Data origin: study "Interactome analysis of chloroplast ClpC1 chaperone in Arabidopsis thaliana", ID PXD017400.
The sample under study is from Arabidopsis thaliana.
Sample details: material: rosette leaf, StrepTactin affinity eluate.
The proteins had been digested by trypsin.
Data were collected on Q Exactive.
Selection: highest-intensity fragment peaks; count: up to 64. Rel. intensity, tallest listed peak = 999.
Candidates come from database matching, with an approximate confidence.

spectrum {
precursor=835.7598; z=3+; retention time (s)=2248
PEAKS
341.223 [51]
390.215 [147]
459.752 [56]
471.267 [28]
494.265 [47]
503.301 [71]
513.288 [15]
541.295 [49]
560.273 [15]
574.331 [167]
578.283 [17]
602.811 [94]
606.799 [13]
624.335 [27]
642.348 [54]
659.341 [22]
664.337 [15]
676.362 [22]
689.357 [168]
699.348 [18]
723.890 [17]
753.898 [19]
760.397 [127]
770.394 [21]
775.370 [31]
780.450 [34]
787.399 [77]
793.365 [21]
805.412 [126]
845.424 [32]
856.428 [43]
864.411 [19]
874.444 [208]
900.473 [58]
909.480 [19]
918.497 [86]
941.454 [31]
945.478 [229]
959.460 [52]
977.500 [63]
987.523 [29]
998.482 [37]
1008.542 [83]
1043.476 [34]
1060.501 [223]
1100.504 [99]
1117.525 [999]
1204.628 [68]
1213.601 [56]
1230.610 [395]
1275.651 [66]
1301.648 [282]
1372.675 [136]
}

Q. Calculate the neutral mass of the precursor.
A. The expression (m/z − 1.00728) × 3 evaluates to 2504.258 Da.

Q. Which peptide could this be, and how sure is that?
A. {"VQLAETYLSQAALGDANADAIGRGT": 0.99}

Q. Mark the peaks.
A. y12+ 1117.525; y13+ 1230.610; y14+ 1301.648; y10+ 945.478; y11+ 1060.501; y9+ 874.444; y7+ 689.357; y6+ 574.331; y4+ 390.215; y15+ 1372.675; y8+ 760.397; b7+ 805.412; y12-NH3+ 1100.504; b8+ 918.497; b7-H2O+ 787.399; y5+ 503.301; b11+ 1204.628; b12+ 1275.651; b8-H2O+ 900.473; y13-NH3+ 1213.601; b6+ 642.348; b3+ 341.223; b5+ 541.295; y9-H2O+ 856.428; y11-NH3+ 1043.476; b9-H2O+ 987.523; b6-H2O+ 624.335; y13-H2O++ 606.799

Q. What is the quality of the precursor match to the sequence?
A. The theoretical m/z is 835.7575, which gives an error of +2.7 ppm.

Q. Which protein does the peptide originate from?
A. Ribulose bisphosphate carboxylase/oxygenase activase, chloroplastic (RCA, P10896), residues 410 to 434 (shared; other genes: 1).